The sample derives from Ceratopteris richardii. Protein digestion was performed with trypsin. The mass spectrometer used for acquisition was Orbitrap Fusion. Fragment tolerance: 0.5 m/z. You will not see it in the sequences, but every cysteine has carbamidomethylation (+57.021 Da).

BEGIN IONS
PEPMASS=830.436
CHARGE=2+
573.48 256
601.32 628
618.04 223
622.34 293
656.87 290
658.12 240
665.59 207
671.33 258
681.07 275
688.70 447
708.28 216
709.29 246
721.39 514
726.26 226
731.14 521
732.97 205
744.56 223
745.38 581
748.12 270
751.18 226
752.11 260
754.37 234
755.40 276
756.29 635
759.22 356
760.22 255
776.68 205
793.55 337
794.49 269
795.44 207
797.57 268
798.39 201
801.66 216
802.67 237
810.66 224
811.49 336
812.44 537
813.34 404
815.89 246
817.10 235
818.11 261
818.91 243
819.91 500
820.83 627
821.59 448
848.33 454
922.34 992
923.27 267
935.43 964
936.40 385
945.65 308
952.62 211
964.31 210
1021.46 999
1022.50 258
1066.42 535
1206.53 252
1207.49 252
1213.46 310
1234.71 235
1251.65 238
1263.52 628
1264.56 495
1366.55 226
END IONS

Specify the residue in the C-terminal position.
That is lysine (K).

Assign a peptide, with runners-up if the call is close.
GILIGNAVVDDALDM[+15.9949]K (confident)

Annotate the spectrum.
708.28 y6, 922.34 y8, 1021.46 y9, 1206.53 y11, 1263.52 y12, 688.70 y13++, 745.38 y14++, 952.62 b10, 1251.65 b13, 1366.55 b14, 622.34 b7-NH3, 1234.71 b13-NH3, 923.27 y8 isotope, 1022.50 y9 isotope, 1264.56 y12 isotope

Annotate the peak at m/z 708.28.
Peak m/z 708.28 -> y6: the last 6 residues (DALDMK), charge 1+.

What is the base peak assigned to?
m/z 1021.46 is y9: the last 9 residues (VVDDALDMK), charge 1+.